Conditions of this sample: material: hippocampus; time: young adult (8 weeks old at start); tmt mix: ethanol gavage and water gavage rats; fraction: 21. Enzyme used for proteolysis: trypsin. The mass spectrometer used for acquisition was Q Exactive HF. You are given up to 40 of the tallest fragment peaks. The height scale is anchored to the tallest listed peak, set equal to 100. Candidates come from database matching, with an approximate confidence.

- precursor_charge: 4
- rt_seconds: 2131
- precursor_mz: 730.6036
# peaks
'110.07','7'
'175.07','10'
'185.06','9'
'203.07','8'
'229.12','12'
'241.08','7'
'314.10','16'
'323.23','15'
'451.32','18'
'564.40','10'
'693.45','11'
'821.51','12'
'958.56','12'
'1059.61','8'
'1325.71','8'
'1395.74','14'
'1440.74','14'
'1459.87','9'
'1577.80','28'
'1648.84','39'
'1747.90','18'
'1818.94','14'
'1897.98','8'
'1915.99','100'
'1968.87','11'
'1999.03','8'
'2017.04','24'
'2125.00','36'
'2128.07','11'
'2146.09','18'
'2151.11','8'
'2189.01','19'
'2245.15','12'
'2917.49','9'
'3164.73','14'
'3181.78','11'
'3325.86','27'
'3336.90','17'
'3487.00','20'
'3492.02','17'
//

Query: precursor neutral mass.
M = (m/z − 1.00728) × 4 = 2918.385 Da.

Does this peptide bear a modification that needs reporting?
Yes, the peptide has a TMTpro tag on K23.

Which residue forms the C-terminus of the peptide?
Lysine [K].

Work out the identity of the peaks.
451.32 -> y1 +K(tmtpro) | 564.40 -> y2 +I | 693.45 -> y3 +E | 821.51 -> y4 +Q | 958.56 -> y5 +H | 1059.61 -> y6 +T | 1325.71 -> y8 +EH | 1440.74 -> y9 +D | 1577.80 -> y10 +H | 1648.84 -> y11 +A | 1747.90 -> y12 +V | 1818.94 -> y13 +A | 1915.99 -> y14 +P | 2017.04 -> y15 +T | 2146.09 -> y16 +E | 2245.15 -> y17 +V | 203.07 -> b2 +DS | 1897.98 -> y14-H2O | 1999.03 -> y15-H2O | 2128.07 -> y16-H2O | 185.06 -> b2-H2O | 314.10 -> b3-H2O | 175.07 -> a2 | 229.12 -> int VE | 110.07 -> imm. H

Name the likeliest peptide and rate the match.
DSEEDVVETPAVAHDEHTHQEIK(tmtpro) (prob. 0.99)

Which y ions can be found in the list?
y1, y2, y3, y4, y5, y6, y8, y9, y10, y11, y12, y13, y14, y15, y16 and y17.